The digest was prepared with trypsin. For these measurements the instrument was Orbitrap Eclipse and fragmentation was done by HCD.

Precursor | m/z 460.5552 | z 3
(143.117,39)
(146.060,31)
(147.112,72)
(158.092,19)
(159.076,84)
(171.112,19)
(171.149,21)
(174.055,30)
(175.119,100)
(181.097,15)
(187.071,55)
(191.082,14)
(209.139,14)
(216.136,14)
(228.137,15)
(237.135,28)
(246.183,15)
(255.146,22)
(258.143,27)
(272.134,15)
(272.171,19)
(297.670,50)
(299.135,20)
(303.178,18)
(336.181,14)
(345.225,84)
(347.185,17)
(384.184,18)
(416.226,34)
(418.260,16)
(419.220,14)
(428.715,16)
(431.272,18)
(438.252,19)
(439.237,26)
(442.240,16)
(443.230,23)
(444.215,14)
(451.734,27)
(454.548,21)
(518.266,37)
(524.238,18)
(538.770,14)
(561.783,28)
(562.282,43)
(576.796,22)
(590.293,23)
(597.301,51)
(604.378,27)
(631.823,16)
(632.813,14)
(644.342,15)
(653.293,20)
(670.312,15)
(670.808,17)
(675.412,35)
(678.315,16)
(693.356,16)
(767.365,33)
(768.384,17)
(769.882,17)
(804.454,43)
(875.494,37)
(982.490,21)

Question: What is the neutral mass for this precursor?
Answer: It is 1378.644 Da, since (m/z − 1.00728) × 3 gives that value.

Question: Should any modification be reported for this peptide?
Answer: Yes. On the peptide: carbamidomethylation on C5.

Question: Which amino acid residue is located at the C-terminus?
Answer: Arginine (R).

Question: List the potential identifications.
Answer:
1) GEASC(+57.02)AEATSIKR | 99%

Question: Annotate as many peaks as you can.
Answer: y1 175.12 | y5 604.38 | y6 675.41 | y7 804.45 | y8 875.49 | y8 2+ 438.25 | y9 2+ 518.27 | y10 2+ 561.78 | y11 2+ 597.30 | b2 187.07 | y1-NH3 158.09 | a2 159.08

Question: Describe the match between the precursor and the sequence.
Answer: Theoretical m/z = 460.5576, thus error = -5.3 ppm.

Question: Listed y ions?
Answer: y1, y5, y6, y7, y8, y9, y10 and y11.

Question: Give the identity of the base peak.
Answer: The ion at m/z 175.119 is y1, corresponding to the last residue (R), charge 1+.

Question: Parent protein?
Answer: Queuine tRNA-ribosyltransferase accessory subunit 2 (Qtrt2, A0A9J7GVP9), residues 148 to 160.